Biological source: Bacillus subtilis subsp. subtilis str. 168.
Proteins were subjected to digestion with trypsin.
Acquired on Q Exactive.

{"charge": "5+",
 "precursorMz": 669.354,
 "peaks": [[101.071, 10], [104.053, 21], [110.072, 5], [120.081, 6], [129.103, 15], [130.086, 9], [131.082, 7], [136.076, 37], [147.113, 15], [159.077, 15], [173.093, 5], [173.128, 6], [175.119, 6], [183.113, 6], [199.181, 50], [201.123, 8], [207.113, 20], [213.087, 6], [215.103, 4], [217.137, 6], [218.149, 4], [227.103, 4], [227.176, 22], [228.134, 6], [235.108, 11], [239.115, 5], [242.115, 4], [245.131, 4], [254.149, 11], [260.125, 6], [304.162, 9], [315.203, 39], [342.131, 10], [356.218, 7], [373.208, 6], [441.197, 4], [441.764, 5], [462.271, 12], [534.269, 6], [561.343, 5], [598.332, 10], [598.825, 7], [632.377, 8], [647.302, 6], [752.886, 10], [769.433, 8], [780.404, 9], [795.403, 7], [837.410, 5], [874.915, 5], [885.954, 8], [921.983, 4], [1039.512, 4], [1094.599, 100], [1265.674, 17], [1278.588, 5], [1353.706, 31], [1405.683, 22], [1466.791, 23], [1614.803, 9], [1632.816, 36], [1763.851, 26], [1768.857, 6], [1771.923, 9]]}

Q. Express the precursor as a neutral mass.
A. By the relation M = (m/z − 1.00728) × 5, M is 3341.734 Da.

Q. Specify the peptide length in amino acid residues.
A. Its length is 30 residues.

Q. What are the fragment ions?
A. 101.071 imm(Q), 104.053 imm(M), 110.072 imm(H), 120.081 imm(F), 129.103 y1-H2O, 130.086 y1-NH3, 131.082 int SA-CO, 147.113 y1, 159.077 int SA, 173.093 int AT, 199.181 a2, 201.123 y2-NH3, 213.087 int PD, 215.103 int DV, 217.137 int ML-CO, 218.149 y2, 227.103 int PE, 227.176 b2, 228.134 int VQ, 239.115 int HT, 242.115 int SAT-H2O, 245.131 int ML, 260.125 int SAT, 315.203 y3, 342.131 int PED, 356.218 b3, 373.208 int LSAT, 441.197 int PEDV, 441.764 y8++, 462.271 y4, 534.269 int PDLHA, 561.343 y5, 598.332 y11++, 632.377 y6, 752.886 b13++, 769.433 y7, 837.410 b7, 1039.512 y28+++, 1094.599 y10, 1353.706 y13, 1405.683 b12, 1466.791 y14, 1614.803 b14-H2O, 1632.816 b14, 1763.851 b15

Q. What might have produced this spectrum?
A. IIEENHTKPEDVVQMLLSATPDLHAVFPAK, 0.99

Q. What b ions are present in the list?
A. b2, b3, b7, b12, b13, b14 and b15.

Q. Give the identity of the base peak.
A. The peak at m/z 1094.599 is the ion y10, which here means the last 10 residues (PDLHAVFPAK), charge 1+.

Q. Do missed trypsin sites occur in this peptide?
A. Missed sites: 0.

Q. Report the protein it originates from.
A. Chorismate mutase AroH (aroH, P19080), residues 31 to 60.